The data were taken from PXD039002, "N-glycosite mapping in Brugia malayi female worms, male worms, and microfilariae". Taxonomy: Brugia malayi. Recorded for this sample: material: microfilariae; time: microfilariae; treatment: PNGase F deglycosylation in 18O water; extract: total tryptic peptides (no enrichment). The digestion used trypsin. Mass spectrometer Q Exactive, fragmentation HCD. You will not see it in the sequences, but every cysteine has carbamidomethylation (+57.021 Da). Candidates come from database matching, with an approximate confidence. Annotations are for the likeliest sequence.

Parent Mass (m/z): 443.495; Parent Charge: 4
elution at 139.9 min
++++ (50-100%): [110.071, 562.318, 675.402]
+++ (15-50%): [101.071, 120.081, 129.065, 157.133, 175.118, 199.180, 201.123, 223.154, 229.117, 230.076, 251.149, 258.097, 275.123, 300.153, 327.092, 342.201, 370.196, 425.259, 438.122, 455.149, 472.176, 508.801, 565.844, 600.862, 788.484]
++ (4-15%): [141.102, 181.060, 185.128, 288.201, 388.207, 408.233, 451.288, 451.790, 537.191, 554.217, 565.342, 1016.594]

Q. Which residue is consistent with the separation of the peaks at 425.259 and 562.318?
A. The residue mass of histidine (H) is 137.059, which matches the gap of 137.059.

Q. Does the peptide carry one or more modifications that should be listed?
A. No, none.

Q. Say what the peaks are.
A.
175.118  y1 +R
288.201  y2 +I
425.259  y3 +H
562.318  y4 +H
675.402  y5 +L
788.484  y6 +I
451.288  y7 2+ +L
1016.594  y8 +D
508.801  y8 2+
565.342  y9 2+ +I
600.862  y10 2+ +A
129.065  b2 +GA
472.176  b5 +DNN
408.233  y3-NH3
455.149  b5-NH3
554.217  b6-NH3
101.071  a2
157.133  int. AI-CO
185.128  int. AI
201.123  int. ID-CO
223.154  int. LH-CO
229.117  int. ID
230.076  int. DN
251.149  int. LH
275.123  int. HH
300.153  int. AID
342.201  int. IDL
388.207  int. LHH
110.071  immonium H

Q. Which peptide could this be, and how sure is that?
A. GADNNVAIDLILHHIR
ID confidence: 99%

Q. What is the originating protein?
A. Uridine kinase (Bm1677, A0A0K0J2G2), residues 204 to 219.

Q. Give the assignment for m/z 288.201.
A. m/z 288.201 is assigned as y2, that is, the last 2 residues (IR), charge 1+.

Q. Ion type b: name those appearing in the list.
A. b2 and b5.

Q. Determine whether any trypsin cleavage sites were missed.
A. The peptide contains none.